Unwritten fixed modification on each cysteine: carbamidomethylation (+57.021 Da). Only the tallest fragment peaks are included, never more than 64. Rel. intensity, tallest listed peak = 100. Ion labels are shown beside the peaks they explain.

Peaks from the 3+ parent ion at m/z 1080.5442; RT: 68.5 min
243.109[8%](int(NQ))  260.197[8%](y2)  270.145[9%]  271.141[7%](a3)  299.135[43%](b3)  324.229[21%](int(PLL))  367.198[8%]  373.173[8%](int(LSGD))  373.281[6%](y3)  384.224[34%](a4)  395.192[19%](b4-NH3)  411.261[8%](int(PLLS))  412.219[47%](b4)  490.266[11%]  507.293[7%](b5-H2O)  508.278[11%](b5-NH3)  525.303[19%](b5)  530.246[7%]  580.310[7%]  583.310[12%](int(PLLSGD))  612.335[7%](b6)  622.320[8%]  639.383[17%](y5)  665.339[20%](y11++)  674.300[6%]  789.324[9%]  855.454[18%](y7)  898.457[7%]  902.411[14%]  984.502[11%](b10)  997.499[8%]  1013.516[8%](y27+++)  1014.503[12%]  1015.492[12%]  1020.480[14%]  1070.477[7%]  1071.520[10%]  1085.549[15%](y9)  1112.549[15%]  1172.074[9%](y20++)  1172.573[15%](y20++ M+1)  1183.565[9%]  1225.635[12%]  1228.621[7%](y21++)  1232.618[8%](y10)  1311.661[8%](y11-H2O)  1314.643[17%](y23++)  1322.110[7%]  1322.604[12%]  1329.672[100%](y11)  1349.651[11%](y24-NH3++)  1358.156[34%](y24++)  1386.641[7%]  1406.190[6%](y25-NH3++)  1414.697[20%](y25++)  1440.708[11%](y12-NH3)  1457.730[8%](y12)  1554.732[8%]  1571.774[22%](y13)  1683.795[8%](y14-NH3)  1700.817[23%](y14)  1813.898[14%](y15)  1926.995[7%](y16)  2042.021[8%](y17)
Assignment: SNPLLSGDISDVDLLENQPFTETDHEILK (90%)
Modifications: none; Chemical formula: C141H223N35O52; Precursor error: +7.0 ppm; Share of listed intensity explained: 76%; Bonds covered: 21 of 28; Residues whose order the peaks leave open: S1-N2, G7-D8, D11-V12, T21-E22, T23-D24, H25-E26, L28-K29

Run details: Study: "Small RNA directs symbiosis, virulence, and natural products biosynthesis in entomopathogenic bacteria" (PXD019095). Material from Photorhabdus laumondii was analysed. The proteins underwent trypsin digestion. Note that the instrument was Q Exactive.